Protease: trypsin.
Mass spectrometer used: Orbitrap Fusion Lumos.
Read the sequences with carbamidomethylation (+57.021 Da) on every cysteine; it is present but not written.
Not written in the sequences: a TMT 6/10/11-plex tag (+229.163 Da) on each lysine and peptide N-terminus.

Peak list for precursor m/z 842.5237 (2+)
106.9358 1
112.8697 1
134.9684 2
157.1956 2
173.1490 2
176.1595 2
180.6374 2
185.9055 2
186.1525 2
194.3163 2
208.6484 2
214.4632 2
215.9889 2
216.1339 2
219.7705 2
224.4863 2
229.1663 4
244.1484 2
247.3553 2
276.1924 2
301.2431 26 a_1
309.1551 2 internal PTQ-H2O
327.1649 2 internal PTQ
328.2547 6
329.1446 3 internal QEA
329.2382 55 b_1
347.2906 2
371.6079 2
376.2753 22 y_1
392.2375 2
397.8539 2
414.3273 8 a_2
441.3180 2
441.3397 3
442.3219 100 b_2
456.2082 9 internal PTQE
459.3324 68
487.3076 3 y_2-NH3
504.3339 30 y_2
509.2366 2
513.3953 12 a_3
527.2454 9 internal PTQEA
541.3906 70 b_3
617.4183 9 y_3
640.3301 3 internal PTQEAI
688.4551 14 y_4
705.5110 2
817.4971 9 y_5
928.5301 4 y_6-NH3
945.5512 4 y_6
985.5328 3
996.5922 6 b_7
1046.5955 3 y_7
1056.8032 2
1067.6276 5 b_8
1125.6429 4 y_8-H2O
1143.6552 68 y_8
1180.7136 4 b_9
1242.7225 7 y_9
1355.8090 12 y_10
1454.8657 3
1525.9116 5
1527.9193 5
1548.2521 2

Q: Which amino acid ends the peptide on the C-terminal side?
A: Lysine, i.e. K.

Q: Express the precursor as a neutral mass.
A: By the relation M = (m/z − 1.00728) × 2, M is 1683.033 Da.

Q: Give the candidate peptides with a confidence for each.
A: VLVPTQEAIQK (0.99)